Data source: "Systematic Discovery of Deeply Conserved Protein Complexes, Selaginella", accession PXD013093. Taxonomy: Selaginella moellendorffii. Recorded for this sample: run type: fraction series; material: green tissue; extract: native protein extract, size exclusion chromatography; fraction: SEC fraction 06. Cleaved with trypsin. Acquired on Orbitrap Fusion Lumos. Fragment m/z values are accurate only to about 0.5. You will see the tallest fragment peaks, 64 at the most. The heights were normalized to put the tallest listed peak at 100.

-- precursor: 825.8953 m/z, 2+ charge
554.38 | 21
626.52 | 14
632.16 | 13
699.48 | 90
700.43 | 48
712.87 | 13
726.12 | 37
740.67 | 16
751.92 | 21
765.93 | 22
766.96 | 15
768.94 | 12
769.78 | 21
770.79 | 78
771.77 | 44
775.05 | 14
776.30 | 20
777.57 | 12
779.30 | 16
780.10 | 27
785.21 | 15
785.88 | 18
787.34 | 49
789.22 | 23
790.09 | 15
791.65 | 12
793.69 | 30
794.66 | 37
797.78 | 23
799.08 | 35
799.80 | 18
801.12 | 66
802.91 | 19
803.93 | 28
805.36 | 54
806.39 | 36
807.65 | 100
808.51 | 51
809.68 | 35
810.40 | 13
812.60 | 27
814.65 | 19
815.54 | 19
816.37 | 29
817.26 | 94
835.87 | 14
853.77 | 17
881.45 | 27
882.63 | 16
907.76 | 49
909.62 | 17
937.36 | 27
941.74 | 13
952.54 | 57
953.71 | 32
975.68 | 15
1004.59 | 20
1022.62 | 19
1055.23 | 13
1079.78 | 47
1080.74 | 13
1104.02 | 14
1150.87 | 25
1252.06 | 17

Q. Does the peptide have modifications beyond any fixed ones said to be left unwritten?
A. Yes, the peptide has acetylation on the N-terminus.

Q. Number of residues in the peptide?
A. 16 residues in total.

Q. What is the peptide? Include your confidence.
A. (+42.01)-ASQATAGDHAPGQELR
Assignment confidence: 0.99

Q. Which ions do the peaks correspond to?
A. 699.48 (y6+) | 770.79 (y7+) | 907.76 (y8+) | 1022.62 (y9+) | 1079.78 (y10+) | 1150.87 (y11+) | 626.52 (y12++) | 726.12 (y14++) | 769.78 (y15++) | 881.45 (b9+) | 952.54 (b10+) | 554.38 (b6-H2O+) | 817.26 (prec-H2O++) | 700.43 (y6+ isotope) | 771.77 (y7+ isotope) | 882.63 (b9+ isotope) | 953.71 (b10+ isotope) | 1080.74 (y10+ isotope)

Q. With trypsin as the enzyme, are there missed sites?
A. Zero.

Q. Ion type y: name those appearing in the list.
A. y6, y7, y8, y9, y10, y11, y12, y14 and y15.

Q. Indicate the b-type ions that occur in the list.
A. b9 and b10.